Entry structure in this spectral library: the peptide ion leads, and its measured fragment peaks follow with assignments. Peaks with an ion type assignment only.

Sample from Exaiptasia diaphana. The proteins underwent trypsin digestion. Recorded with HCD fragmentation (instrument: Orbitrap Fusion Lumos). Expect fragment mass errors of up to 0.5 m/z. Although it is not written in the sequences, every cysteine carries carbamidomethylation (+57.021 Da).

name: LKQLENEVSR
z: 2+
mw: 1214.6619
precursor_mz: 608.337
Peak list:
175.2 / 199 y1
214.3 / 58 a2
242.2 / 236 b2
244.1 / 80 y2-18
262.3 / 83 y2
353.3 / 49 b3-17
361.3 / 63 y3
370.3 / 162 b3
478.9 / 225 y8-18^2
552.0 / 418 y9^2
604.4 / 152 y5
733.4 / 297 y6
734.4 / 142 y6 iso1
846.5 / 499 y7
847.5 / 168 y7 iso1
956.5 / 117 y8-18
957.5 / 219 y8-17
958.4 / 88 y8-17 iso1
974.6 / 999 y8
975.6 / 372 y8 iso1
END
Conf.: very strong

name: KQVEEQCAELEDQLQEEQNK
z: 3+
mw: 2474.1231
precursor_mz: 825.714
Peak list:
129.1 / 999 y1-18 or b2^2
147.1 / 329 y1
243.3 / 502 b4^2 or y2-18
261.2 / 367 y2
371.2 / 311 y3-18
389.2 / 253 y3
452.0 / 183 b7^2
485.4 / 358 b4
518.3 / 373 y4
597.4 / 193 b5-17
614.4 / 405 b5
615.4 / 214 b5 iso1
629.4 / 177 y5-18
630.3 / 219 y5-17
647.4 / 569 y5
648.3 / 307 y5 iso1
725.4 / 244 b6-17
742.5 / 323 b6
775.4 / 665 y6
776.4 / 296 y6 iso1
794.3 / 222 b13^2
888.5 / 555 y7
889.5 / 298 y7 iso1
902.5 / 307 b7
903.6 / 189 b7 iso1
973.5 / 388 b8
1016.5 / 171 y8
1102.5 / 884 b9
1103.6 / 523 b9 iso1
1131.6 / 477 y9
1132.6 / 298 y9 iso1
1215.6 / 241 b10
1216.7 / 191 b10 iso1
1260.6 / 236 y10
1261.6 / 193 y10 iso1
END
Conf.: very strong

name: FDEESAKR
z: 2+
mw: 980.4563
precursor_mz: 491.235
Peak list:
175.2 / 503 y1
235.2 / 475 a2
245.2 / 136 b2-18
263.2 / 610 b2
303.3 / 120 y2
360.5 / 358 y6^2
374.3 / 255 y3 or b3-18
392.2 / 160 b3
461.3 / 654 y4
462.3 / 217 y4 iso1
572.4 / 94 y5-18
590.4 / 580 y5
591.4 / 223 y5 iso1
701.4 / 121 y6-18
702.4 / 121 y6-17
719.4 / 999 y6
720.5 / 361 y6 iso1
834.5 / 766 y7
835.5 / 424 y7 iso1
END
Conf.: very strong